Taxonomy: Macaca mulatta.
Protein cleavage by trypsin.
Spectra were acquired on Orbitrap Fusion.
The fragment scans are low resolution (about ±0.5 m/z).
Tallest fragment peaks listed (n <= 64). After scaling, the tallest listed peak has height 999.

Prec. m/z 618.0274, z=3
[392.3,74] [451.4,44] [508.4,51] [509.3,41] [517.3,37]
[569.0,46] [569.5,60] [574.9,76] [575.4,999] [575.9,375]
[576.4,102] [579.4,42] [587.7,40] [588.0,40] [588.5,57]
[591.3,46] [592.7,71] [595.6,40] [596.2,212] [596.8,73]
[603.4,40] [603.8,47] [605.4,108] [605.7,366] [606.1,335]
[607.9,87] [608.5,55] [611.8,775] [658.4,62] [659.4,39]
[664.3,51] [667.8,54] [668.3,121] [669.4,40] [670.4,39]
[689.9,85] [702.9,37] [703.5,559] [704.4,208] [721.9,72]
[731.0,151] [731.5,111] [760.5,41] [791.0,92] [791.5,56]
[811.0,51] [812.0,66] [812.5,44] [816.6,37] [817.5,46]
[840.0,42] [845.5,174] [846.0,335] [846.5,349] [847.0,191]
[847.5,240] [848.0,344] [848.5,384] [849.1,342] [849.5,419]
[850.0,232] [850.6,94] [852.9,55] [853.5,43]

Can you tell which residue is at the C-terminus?
R, arginine.

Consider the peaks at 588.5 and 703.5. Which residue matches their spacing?
The peaks are 115.0 apart, matching aspartate (D) with residue mass 115.0.

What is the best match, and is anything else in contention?
1) (+304.21)-SPVDIC(+57.02)TAK(+304.21)PR (95%)

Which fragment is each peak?
392.3 b1, 588.5 b3, 703.5 b4, 731.0 y10++, 791.0 b9++, 816.6 b5

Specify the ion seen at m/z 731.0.
The peak at m/z 731.0 is y10++: the last 10 residues (PVDICTAKPR), charge 2+.

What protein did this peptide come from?
Antithrombin-III (SERPINC1, A0N066), residues 35 to 45; number of other genes with the same peptide: 1.